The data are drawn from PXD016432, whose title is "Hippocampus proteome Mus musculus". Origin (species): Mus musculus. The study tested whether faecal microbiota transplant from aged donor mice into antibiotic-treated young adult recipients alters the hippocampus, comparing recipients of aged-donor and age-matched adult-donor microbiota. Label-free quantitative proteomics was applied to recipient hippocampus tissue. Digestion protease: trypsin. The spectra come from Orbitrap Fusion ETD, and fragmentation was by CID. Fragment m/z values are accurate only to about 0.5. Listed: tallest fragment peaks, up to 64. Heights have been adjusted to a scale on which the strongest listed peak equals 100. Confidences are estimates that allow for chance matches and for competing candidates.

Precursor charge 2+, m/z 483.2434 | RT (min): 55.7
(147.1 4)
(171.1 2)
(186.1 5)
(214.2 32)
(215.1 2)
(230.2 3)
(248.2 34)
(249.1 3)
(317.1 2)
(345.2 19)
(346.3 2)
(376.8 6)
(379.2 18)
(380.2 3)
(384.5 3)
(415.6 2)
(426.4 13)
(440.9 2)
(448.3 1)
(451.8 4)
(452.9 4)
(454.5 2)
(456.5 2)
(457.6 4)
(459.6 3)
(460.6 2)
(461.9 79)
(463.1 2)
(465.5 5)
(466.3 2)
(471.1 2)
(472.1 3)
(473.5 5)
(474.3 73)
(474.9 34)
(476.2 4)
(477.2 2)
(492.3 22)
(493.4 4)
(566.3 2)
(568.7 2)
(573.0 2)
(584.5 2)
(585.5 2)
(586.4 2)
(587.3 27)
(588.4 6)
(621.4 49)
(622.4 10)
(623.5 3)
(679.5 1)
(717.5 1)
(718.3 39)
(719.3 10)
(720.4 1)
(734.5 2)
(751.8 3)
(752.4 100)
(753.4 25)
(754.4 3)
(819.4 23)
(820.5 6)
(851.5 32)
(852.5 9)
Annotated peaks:
- y_1, 147.1
- y_2, 248.2
- y_3, 379.2
- y_4, 492.3
- y_5, 621.4
- y_6, 752.4
- y_6++, 376.8
- y_7, 851.5
- y_7++, 426.4
- b_2, 214.2
- b_3, 345.2
- b_5, 587.3
- b_6, 718.3
- b_7, 819.4
- y_2-H2O, 230.2
- a_2, 186.1
- y_3 iso1, 380.2
- y_4 iso1, 493.4
- b_5 iso1, 588.4
- y_5 iso1, 622.4
- b_6 iso1, 719.3
- y_6 iso1, 753.4
- b_7 iso1, 820.5
- y_7 iso1, 852.5
First choice: [Carbamyl]-AVMEIMTK, 90%
Calculated mass: 964.4722 Da | Explained intensity: 64% | Bond coverage: 7 of 7 | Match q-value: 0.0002 | Protein's organism: Mus musculus | Precursor neutral mass: 964.472 Da | Residues whose order the peaks leave open: none